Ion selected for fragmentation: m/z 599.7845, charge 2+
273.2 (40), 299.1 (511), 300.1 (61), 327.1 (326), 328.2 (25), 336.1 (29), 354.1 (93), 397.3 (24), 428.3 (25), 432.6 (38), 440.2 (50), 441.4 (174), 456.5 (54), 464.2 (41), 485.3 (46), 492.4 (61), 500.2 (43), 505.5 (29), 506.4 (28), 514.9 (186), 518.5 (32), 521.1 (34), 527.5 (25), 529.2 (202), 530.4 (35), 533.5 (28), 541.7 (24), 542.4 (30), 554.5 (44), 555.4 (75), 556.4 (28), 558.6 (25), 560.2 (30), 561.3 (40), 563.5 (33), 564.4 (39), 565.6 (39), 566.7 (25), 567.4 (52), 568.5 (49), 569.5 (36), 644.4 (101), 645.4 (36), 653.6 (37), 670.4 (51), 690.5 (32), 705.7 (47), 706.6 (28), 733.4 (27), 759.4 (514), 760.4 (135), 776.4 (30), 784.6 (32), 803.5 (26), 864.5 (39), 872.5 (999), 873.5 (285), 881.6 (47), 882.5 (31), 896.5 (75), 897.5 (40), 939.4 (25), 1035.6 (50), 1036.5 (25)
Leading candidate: YYIDDPDGLK (0.99)
Mods: none
Calculated monoisotopic mass: 1197.5554 Da
Explained intensity: 61%
Observed mass: 1197.554 Da
Termini: one end was not made by the enzyme
Residues whose order the peaks leave open: P6-G8, L9-K10
Annotation:
273.2 40 none
299.1 511 a(2)
300.1 61 none
327.1 326 b(2)
328.2 25 none
336.1 29 none
354.1 93 none
397.3 24 none
428.3 25 none
432.6 38 none
440.2 50 b(3)
441.4 174 none
456.5 54 none
464.2 41 none
485.3 46 none
492.4 61 none
500.2 43 none
505.5 29 none
506.4 28 none
514.9 186 none
518.5 32 none
521.1 34 none
527.5 25 none
529.2 202 y(5)
530.4 35 y(5) iso1
533.5 28 none
541.7 24 none
542.4 30 none
554.5 44 none
555.4 75 b(4)
556.4 28 b(4) iso1
558.6 25 none
560.2 30 none
561.3 40 none
563.5 33 none
564.4 39 none
565.6 39 none
566.7 25 none
567.4 52 none
568.5 49 none
569.5 36 none
644.4 101 y(6)
645.4 36 y(6) iso1
653.6 37 none
670.4 51 b(5)
690.5 32 none
705.7 47 none
706.6 28 none
733.4 27 none
759.4 514 y(7)
760.4 135 y(7) iso1
776.4 30 none
784.6 32 none
803.5 26 none
864.5 39 none
872.5 999 y(8)
873.5 285 y(8) iso1
881.6 47 none
882.5 31 none
896.5 75 none
897.5 40 none
939.4 25 b(8)
1035.6 50 none
1036.5 25 none

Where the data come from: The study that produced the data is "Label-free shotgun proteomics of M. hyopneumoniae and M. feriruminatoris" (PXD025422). The study covers Mesomycoplasma hyopneumoniae 232 and Mycoplasma feriruminatoris. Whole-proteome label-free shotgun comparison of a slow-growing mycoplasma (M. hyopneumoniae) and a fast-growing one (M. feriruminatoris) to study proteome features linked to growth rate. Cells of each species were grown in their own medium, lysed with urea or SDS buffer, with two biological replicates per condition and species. The sample: strain: 232; material: cells; medium: Hayflick medium without glucose with 0.5% sodium pyruvate; time: 48 h growth. Protease used: trypsin. Run on LTQ Orbitrap Velos, fragmented with CID. Expect fragment mass errors of up to 0.5 m/z.